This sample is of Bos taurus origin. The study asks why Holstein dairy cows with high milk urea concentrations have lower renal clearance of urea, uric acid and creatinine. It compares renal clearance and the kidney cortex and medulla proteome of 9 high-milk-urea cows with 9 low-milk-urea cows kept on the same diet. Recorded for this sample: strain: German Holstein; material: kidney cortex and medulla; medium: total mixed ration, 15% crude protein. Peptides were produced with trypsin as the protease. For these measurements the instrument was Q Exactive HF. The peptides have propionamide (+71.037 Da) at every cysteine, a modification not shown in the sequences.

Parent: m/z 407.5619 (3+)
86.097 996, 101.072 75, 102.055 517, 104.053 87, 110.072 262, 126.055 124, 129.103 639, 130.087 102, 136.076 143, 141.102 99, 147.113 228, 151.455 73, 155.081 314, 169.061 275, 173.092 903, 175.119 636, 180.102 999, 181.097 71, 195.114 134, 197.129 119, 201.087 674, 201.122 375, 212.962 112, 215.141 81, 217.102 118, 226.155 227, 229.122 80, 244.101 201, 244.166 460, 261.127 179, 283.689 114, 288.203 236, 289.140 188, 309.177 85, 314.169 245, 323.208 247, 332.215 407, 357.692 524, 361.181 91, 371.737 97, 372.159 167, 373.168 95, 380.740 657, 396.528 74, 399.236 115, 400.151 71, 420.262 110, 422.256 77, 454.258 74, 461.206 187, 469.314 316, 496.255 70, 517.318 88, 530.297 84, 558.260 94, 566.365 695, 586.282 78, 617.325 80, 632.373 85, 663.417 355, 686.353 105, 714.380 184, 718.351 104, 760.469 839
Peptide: AEIM[+15.9949]PPPPKPK (prob. 99%)
Calculated mass: 1219.6635 Da
Error: +0.3 ppm
Explained intensity: 59%
Cleavages seen: 8 of 10
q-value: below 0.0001
Protein: Lipoamide acyltransferase component of branched-chain alpha-keto acid dehydrogenase complex, mitochondrial (DBT, P11181)
Position in protein: 223-233
Neutral mass: 1219.664 Da
Fragment ions:
| m/z | ion |
|---|---|
| 86.097 | immonium L/I |
| 102.055 | immonium E |
| 104.053 | immonium M |
| 129.103 | y1-H2O |
| 130.087 | y1-NH3 |
| 147.113 | y1 |
| 173.092 | a2 |
| 195.114 | PP internal |
| 201.087 | b2 |
| 226.155 | y2-H2O |
| 244.166 | y2 |
| 261.127 | IM[+15.9949] internal |
| 283.689 | y5++ |
| 314.169 | b3 |
| 323.208 | PPK internal |
| 332.215 | y6++ |
| 380.740 | y7++ |
| 420.262 | PPPK internal |
| 422.256 | y8-CH4SO++ |
| 454.258 | y8++ |
| 461.206 | b4 |
| 469.314 | y4 |
| 517.318 | PPPPK internal |
| 558.260 | b5 |
| 566.365 | y5 |
| 663.417 | y6 |
| 760.469 | y7 |